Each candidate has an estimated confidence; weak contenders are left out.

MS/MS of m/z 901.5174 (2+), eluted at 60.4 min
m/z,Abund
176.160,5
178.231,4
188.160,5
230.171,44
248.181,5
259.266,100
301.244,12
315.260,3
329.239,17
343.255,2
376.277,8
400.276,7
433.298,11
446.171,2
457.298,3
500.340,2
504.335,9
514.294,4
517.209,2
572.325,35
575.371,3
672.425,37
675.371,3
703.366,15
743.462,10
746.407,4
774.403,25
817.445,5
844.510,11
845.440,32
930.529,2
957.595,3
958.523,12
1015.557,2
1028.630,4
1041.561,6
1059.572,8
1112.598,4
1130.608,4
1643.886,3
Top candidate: (+229.16)-VAGDMAAITAPAAGK(+229.16)
Match probability: 99%
Modifications: a TMT 6/10/11-plex tag on the N-terminus and a TMT 6/10/11-plex tag on K15 | Share of listed intensity explained: 70% | Bond coverage: 14 of 14
What each peak is:
m/z 230.171: intact tag
m/z 672.425: y5
m/z 572.325: b4
m/z 845.440: b7
m/z 774.403: b6
m/z 329.239: b1
m/z 703.366: b5
m/z 958.523: b8
m/z 301.244: a1
m/z 433.298: y2
m/z 844.510: y7
m/z 743.462: y6
m/z 504.335: y3
m/z 376.277: y1
m/z 1059.572: b9
m/z 400.276: b2
m/z 1041.561: b9-H2O
m/z 817.445: a7
m/z 1112.598: b10-H2O
m/z 1028.630: y9
m/z 746.407: a6
m/z 1130.608: b10
m/z 457.298: b3
m/z 675.371: a5
m/z 575.371: y4
m/z 957.595: y8
m/z 930.529: a8

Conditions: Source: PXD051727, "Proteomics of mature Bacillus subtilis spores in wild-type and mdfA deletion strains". The sample was taken from Bacillus subtilis PY79. Conditions of this sample: strain: PY79; material: mature spores; extract: high pH reversed-phase peptide fraction; fraction: 5. enzyme=trypsin. The experiment used Orbitrap Fusion as its mass spectrometer.